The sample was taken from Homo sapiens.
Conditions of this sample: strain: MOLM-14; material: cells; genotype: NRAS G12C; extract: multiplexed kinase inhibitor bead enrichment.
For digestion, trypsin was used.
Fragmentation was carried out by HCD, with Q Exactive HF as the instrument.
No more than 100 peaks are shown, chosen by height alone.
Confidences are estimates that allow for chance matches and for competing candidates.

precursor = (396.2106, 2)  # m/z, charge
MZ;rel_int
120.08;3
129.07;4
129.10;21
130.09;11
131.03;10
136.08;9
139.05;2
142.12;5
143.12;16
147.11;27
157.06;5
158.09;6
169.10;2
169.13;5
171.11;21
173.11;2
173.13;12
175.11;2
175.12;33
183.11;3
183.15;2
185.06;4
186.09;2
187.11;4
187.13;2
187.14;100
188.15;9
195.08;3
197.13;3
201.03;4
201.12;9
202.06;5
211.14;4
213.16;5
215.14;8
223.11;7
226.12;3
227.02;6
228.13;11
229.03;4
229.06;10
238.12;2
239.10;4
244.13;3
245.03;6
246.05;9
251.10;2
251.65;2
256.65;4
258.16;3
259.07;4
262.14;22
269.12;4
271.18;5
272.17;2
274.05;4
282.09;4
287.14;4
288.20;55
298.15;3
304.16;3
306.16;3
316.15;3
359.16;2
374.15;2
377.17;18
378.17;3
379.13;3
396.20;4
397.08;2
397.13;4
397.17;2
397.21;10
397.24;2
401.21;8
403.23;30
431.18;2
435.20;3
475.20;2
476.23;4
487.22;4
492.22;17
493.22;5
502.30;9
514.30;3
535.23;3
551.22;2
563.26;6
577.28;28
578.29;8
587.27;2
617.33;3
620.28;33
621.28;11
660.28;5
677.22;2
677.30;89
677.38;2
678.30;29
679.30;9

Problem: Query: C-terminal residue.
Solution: Lysine (K)

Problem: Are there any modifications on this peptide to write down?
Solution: No, none to report.

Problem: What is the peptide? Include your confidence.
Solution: TITVDDK [probable]

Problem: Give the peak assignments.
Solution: y1-H2O at 129.10, y1-NH3 at 130.09, y1 at 147.11, a2 at 187.14, a2 M+1 at 188.15, b2-H2O at 197.13, b2 at 215.14, y2-H2O at 244.13, y2 at 262.14, int(TVD) at 316.15, y3-H2O at 359.16, y3 at 377.17, y3 M+1 at 378.17, int(TVDD) at 431.18, y4 at 476.23, y5 at 577.28, y5 M+1 at 578.29
Apparently also in the isolation window: LGGAGMER, charge 2, m/z 395.70; its peaks: b2 at 171.11, y1 at 175.12, b3 at 228.13, y2 at 304.16, y3 at 435.20, y4 at 492.22, y5 at 563.26, y6 at 620.28, y7 at 677.30